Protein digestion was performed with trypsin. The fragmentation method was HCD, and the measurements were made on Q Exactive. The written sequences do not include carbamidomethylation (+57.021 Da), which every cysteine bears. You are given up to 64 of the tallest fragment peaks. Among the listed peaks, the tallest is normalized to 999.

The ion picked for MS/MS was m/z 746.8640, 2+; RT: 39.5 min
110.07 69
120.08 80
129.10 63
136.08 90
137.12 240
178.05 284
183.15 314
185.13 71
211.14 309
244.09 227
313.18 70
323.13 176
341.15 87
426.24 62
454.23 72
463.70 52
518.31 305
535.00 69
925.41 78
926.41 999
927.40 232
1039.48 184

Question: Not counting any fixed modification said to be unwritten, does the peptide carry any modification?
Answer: Yes, it bears a heavy SILAC label on R12.

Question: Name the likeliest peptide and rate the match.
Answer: ENPLLPEEEEQR(+10) 0.99

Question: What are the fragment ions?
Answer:
183.15  int PL-CO
185.13  y1
211.14  int PL
244.09  b2
313.18  y2
323.13  b3-H2O
341.15  b3
426.24  a4
454.23  b4
463.70  y7++
926.41  y7
1039.48  y8

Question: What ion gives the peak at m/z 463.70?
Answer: For m/z 463.70, the assignment is y7++: the last 7 residues (PEEEEQR), charge 2+.

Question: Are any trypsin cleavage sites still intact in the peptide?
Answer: The peptide contains none.